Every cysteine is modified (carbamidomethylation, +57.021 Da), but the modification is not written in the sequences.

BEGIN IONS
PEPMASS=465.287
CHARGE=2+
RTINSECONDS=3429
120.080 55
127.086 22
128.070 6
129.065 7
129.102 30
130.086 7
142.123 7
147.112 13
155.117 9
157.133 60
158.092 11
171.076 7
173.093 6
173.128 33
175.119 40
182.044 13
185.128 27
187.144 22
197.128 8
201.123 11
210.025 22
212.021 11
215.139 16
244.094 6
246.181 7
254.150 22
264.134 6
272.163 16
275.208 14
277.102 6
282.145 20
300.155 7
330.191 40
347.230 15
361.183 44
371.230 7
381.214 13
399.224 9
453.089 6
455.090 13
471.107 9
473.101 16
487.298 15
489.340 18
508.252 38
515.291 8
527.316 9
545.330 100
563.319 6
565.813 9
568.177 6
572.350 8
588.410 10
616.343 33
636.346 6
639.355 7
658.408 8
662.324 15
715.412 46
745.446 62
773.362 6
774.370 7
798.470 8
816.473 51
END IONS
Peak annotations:
m/z 147.112: y1
m/z 246.181: y2
m/z 347.230: y3
m/z 545.330: y5
m/z 658.408: y6
m/z 745.446: y7
m/z 816.473: y8
m/z 185.128: b2
m/z 272.163: b3
m/z 129.102: y1-H2O
m/z 130.086: y1-NH3
m/z 527.316: y5-H2O
m/z 798.470: y8-H2O
m/z 254.150: b3-H2O
m/z 157.133: a2
m/z 282.145: internal PTT-H2O
m/z 300.155: internal PTT
m/z 399.224: internal SLPT
Proposed peptide: LASLPTTVK
Probability correct: 0.99
Modifications: none | Monoisotopic mass: 928.5593 Da | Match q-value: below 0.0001 | From protein: Gamma-glutamyl phosphate reductase (proA, P9WHV1) | Protein positions: 29-37 | Taxon: Mycobacterium tuberculosis | Measured neutral mass: 928.559 Da

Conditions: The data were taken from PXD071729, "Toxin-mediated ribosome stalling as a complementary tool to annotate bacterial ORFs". The sample comes from Mycobacterium tuberculosis H37Rv. The peptides result from digestion with trypsin. The peptides were measured on Orbitrap Eclipse.